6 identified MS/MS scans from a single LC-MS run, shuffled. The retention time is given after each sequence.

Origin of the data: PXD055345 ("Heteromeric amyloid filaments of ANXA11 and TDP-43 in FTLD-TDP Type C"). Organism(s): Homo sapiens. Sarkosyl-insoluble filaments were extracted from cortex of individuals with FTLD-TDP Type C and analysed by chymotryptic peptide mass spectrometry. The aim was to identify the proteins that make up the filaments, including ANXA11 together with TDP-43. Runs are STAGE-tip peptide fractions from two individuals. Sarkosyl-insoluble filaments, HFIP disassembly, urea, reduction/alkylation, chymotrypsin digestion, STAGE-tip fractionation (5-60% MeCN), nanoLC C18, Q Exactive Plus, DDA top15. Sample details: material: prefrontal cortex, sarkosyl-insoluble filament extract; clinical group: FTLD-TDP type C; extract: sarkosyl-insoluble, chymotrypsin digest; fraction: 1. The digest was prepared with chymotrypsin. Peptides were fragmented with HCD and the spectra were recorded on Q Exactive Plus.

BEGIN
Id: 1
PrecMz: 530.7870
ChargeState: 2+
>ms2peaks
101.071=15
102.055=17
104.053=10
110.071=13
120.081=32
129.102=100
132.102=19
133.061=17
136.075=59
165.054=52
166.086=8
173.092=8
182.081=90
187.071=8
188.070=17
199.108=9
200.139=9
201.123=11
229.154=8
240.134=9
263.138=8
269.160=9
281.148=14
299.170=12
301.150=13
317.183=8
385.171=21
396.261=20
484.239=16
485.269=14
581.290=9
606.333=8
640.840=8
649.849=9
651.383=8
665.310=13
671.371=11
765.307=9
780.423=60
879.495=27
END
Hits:
* KAPVPTGEVY, near certain
Labelled peaks:
- imm(E), 102.055
- imm(Y), 136.075
- y1, 182.081
- b2, 200.139
- y2-H2O, 263.138
- y2, 281.148
- int(PTGE), 385.171
- b4, 396.261
- int(PTGEV), 484.239
- int(PVPTGE), 581.290
- b7, 651.383
- y6, 665.310
- b8, 780.423
- b9, 879.495
RT: 42.2 min

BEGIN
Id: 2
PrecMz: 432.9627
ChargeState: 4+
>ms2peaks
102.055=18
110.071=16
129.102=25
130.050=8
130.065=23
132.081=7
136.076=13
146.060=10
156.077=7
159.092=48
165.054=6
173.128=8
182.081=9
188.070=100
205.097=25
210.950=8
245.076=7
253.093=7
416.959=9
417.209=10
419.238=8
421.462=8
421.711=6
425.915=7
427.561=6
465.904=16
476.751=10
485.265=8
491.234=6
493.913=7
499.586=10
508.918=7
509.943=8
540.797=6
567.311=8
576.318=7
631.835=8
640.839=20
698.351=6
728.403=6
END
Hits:
* RTKVQDHSKAEDEW, near certain
Labelled peaks:
- imm(E), 102.055
- imm(H), 110.071
- imm(W), 159.092
- y1, 205.097
- b11+++, 427.561
- b12+++, 465.904
- b8++, 476.751
- y12+++, 491.234
- b13+++, 508.918
- b9++, 540.797
- b10-H2O++, 567.311
- b10++, 576.318
- b11-H2O++, 631.835
- b11++, 640.839
- b12++, 698.351
- b6, 728.403
RT: 16.7 min

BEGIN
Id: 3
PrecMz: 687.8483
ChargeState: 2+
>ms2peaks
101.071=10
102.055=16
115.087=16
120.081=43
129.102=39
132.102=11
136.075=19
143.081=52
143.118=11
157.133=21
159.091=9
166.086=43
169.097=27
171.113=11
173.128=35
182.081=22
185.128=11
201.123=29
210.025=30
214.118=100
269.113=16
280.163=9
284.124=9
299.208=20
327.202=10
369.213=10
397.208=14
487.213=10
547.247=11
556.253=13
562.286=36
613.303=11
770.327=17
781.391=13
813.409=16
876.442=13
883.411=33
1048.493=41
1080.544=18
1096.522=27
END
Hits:
* AAALGDGKEPEGIF, near certain
Labelled peaks:
- imm(E), 102.055
- a2, 115.087
- imm(F), 120.081
- b2, 143.081
- int(LG-CO), 143.118
- int(AL-CO), 157.133
- y1, 166.086
- int(LG), 171.113
- int(AL), 185.128
- b3, 214.118
- int(PEG), 284.124
- a4, 299.208
- b4, 327.202
- int(PEGI), 397.208
- y5, 562.286
- b9, 813.409
- y8, 876.442
- y10, 1048.493
- b12, 1096.522
RT: 75.8 min

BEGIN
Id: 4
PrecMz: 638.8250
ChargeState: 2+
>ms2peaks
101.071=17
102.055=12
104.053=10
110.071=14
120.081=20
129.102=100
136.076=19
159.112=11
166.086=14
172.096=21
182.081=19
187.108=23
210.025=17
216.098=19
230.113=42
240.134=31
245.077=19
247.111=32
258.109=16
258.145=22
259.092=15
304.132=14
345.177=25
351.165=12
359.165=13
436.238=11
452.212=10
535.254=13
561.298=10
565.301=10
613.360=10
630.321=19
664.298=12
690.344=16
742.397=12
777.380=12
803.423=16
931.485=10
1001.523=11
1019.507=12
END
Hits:
* KEELIEKMQE, near certain
Labelled peaks:
- imm(Q), 101.071
- imm(E), 102.055
- imm(M), 104.053
- b2-H2O, 240.134
- y2-H2O, 258.109
- b2, 258.145
- y2-NH3, 259.092
- y4, 535.254
- b9++, 565.301
- b5, 613.360
- y5, 664.298
- b6, 742.397
- y6, 777.380
- y8, 1019.507
RT: 37.4 min

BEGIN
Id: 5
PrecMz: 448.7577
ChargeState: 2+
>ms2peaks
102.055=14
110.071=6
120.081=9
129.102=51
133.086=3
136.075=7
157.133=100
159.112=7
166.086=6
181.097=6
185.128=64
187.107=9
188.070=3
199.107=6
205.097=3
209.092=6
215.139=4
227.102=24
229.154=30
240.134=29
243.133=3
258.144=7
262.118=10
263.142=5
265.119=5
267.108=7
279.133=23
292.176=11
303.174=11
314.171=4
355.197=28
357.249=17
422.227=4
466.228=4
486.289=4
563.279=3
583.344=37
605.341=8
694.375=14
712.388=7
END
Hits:
* ALEPEKPL, near certain
Labelled peaks:
- imm(E), 102.055
- a2, 157.133
- b2, 185.128
- int(EP-CO), 199.107
- int(EP-H2O), 209.092
- int(LE-CO), 215.139
- int(EP), 227.102
- y2, 229.154
- int(EK-H2O), 240.134
- int(LE), 243.133
- int(EK), 258.144
- y5++, 292.176
- b3, 314.171
- int(PEK), 355.197
- y3, 357.249
- y4, 486.289
- y5, 583.344
- y6-H2O, 694.375
- y6, 712.388
RT: 43.2 min

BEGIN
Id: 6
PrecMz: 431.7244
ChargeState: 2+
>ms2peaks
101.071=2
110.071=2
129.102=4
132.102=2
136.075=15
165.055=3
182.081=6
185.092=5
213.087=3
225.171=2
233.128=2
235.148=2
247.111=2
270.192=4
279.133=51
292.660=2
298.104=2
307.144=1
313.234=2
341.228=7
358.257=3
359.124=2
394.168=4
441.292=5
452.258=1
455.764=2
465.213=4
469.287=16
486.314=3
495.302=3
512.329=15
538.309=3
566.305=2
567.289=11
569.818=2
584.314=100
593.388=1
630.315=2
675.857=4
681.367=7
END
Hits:
* RLAQDPY, near certain
Labelled peaks:
- imm(Q), 101.071
- imm(Y), 136.075
- y1, 182.081
- int(DP-CO), 185.092
- int(DP), 213.087
- b4++, 235.148
- b2, 270.192
- y2, 279.133
- b5++, 292.660
- a3, 313.234
- b3, 341.228
- a4, 441.292
- b4-NH3, 452.258
- b4, 469.287
- b5-H2O, 566.305
- b5-NH3, 567.289
- b5, 584.314
- b6, 681.367
RT: 25.4 min